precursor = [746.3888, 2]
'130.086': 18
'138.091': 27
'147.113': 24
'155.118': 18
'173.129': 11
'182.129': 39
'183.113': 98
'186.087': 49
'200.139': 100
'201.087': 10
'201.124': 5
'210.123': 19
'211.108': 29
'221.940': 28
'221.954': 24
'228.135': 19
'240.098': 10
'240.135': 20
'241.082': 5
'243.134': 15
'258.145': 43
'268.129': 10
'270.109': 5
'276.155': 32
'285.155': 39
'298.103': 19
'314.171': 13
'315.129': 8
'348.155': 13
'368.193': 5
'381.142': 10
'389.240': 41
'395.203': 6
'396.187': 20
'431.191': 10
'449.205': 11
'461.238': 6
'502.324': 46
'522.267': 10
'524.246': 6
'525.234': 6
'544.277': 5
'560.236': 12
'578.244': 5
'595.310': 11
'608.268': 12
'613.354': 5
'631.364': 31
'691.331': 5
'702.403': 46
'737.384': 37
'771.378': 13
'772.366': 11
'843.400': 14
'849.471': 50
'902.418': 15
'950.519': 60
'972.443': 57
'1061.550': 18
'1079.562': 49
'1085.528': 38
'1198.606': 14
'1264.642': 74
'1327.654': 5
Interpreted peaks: {"200.139": "a2", "1264.642": "y11", "950.519": "y8", "972.443": "b9-18", "849.471": "y7", "186.087": "int GQ", "1079.562": "y9", "702.403": "y6", "502.324": "y4", "258.145": "y2-18", "389.240": "y3", "285.155": "b3", "1085.528": "b10-18", "737.384": "precursor-18^2", "276.155": "y2", "631.364": "y5", "211.108": "b2-17", "147.113": "y1", "396.187": "b4-17", "210.123": "b2-18", "228.135": "b2", "130.086": "y1-17", "1061.550": "y9-18", "243.134": "int EL", "1198.606": "b11-18", "843.400": "b8-18", "314.171": "int AEL", "348.155": "int FAE", "772.366": "b7-18", "449.205": "int ETFA", "595.310": "y10-18^2", "201.087": "int AE", "268.129": "b3-17", "315.129": "int GQE", "525.234": "b5-17", "461.238": "int FAEL", "524.246": "b5-18", "395.203": "b4-18", "613.354": "y5-18", "1327.654": "b12-18"}
Ranked matches: {"QVGQETFAELLEK": "secure"}
Mods: none | Molecular formula: C66H106N16O23 | Calculated mass: 1490.7617 Da | Precursor error: +0.9 ppm | Intensity explained: 73% | Bonds covered: 11 of 12 | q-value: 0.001 | Precursor neutral mass: 1490.763 Da | Termini: one end was not made by the enzyme | Stretches of unproven order: Q1-V2

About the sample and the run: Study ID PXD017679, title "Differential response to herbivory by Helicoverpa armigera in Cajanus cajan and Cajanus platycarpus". Organism: Cajanus cajan. Sample conditions: material: leaf. Digestion: trypsin. The mass spectrometer was Q Exactive HF.